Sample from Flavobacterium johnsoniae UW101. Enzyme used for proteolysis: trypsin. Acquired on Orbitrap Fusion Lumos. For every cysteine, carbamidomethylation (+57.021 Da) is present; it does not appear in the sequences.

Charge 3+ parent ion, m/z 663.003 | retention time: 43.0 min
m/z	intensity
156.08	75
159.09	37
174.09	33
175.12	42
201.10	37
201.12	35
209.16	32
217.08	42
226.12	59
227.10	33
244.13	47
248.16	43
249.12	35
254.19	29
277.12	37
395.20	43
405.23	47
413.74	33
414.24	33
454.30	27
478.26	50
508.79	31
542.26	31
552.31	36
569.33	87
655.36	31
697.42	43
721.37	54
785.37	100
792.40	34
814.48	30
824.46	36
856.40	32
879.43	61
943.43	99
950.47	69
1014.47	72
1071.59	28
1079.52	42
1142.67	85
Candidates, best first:
1. [+26.0157]-KVTVDKFEASAGWFM[+15.9949]TK	85%
Modifications: an acetaldehyde adduct on the N-terminus and oxidation on M15 | Intensity explained: 65% | Cleavages seen: 11 of 16 | Source protein: Porin (Fjoh_1779, A5FJ03) | Location: 420-436 | Order not fixed by the main ion series: K1-V2, T3-V4, F7-E8, G12-W13, T16-K17
Fragment assignments: 785.37 -> y6 | 943.43 -> y8 | 569.33 -> b5 | 1014.47 -> y9 | 950.47 -> y9-CH4SO | 879.43 -> y8-CH4SO | 721.37 -> y6-CH4SO | 478.26 -> b8-H2O++ | 244.13 -> int(DK) | 395.20 -> y3 | 697.42 -> b6 | 248.16 -> y2 | 1079.52 -> y10-CH4SO | 277.12 -> int(FE) | 159.09 -> immonium W | 552.31 -> b5-NH3 | 201.12 -> int(VT) | 249.12 -> int(FE-CO) | 792.40 -> y7-CH4SO | 414.24 -> b7-NH3++ | 413.74 -> b7-H2O++ | 856.40 -> y7 | 542.26 -> y4 | 254.19 -> b2 | 454.30 -> b4